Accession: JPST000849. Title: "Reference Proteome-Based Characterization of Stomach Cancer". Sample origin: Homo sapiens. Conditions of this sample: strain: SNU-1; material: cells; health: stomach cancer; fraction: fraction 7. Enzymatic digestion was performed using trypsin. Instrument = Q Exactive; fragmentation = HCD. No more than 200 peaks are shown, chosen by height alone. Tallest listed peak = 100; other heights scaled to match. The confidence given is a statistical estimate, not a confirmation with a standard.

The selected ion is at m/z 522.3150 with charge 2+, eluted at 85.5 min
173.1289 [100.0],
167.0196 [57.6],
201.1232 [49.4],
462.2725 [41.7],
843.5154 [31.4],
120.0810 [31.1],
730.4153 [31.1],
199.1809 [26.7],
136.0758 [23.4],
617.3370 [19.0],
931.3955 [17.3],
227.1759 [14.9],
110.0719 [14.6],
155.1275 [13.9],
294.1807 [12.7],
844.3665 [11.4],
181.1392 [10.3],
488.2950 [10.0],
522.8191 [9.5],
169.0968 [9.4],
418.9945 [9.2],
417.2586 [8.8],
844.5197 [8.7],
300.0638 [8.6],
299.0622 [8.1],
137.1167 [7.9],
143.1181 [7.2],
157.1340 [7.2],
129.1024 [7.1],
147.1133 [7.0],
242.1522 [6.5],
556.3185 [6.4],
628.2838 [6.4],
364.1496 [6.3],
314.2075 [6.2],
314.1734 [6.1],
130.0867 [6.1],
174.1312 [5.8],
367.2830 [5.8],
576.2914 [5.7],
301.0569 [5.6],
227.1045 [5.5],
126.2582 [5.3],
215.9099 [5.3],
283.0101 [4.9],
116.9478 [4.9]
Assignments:
155.1275  y1
417.2586  y3
488.2950  y4
617.3370  y5
730.4153  y6
201.1232  b2
314.2075  b3
137.1167  y1-H2O
173.1289  a2
199.1809  internal LL-CO
227.1759  internal LL
314.1734  internal LEA
364.1496  internal EAY
136.0758  immonium Y
174.1312  a2 M+1
Peptide candidates: {"SLLLEAYVK(+8)": "near certain, 99%"}
Elemental formula: C43[13C]6H82N8[15N]2O14
Theoretical neutral mass: 1042.6154 Da
Precursor error: +0.0 ppm
Explained intensity: 47%
Backbone bonds with an ion: 6 of 8
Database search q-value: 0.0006
Order not fixed by the main ion series: S1-L2, Y7-V8